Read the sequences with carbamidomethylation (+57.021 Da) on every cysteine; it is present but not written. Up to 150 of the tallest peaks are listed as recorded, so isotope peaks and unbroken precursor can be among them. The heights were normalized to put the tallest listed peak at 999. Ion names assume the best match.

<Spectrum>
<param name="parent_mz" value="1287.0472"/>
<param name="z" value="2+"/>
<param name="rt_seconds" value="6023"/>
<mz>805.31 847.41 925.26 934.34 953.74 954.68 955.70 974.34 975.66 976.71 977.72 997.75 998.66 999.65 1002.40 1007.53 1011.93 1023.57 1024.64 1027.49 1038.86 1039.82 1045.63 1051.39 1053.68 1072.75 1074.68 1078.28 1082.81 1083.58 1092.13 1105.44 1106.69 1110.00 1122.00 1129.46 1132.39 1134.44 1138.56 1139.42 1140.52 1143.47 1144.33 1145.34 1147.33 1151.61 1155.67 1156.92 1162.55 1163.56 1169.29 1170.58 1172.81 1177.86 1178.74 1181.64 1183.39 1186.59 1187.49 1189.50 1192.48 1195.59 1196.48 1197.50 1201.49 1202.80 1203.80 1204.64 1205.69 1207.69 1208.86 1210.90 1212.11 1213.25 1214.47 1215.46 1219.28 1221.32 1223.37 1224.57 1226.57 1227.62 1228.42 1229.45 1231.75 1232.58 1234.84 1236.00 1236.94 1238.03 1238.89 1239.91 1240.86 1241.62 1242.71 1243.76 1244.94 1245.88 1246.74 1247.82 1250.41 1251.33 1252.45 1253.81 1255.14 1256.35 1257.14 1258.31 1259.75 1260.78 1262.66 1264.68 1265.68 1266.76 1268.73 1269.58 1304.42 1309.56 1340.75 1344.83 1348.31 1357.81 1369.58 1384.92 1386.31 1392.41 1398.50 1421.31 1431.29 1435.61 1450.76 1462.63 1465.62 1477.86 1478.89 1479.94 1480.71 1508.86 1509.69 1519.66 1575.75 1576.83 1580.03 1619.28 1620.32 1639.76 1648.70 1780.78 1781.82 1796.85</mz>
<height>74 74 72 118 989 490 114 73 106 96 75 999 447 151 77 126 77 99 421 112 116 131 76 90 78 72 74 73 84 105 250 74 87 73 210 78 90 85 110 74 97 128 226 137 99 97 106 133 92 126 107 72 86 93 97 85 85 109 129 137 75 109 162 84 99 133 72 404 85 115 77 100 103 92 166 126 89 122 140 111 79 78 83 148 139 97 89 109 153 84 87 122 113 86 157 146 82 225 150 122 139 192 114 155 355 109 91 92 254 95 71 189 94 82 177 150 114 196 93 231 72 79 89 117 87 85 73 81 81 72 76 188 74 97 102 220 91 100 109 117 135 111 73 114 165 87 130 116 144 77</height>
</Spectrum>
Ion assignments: y9+ 925.26 | y12+ 1264.68 | y14+ 1435.61 | y16+ 1639.76 | b6+ 805.31 | b7+ 934.34 | b9+ 1138.56 | b10+ 1195.59 | b11+ 1309.56 | b13+ 1519.66 | b14+ 1648.70 | b17++ 953.74 | b22++ 1204.64 | b9+ 13C 1139.42 | y12+ 13C 1265.68
Peptide call: RNM(ox)NCIEM(ox)GGNPLENSGFEPGAF
Reliability: 0.99
Formula: C106H161N31O38S3
Matched intensity: 14%
Backbone bonds with an ion: 9 of 22
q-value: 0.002
Source protein: Biglycan (BGN, P21810)
Location: 183-205
Precursor neutral mass: 2572.080 Da
Residues whose order the peaks leave open: R1-I6, M8-G9, P12-L13, N15-G17, F18-A22

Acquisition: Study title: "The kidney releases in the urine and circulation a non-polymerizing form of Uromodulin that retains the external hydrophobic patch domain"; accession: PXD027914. Taxonomy: Homo sapiens. Conditions of this sample: method: Orbitrap Fusion Lumos, chymotrypsin digest, CID. Peptides were produced with chymotrypsin as the protease. For these spectra the fragmentation method was CID. Expect fragment mass errors of up to 0.5 m/z.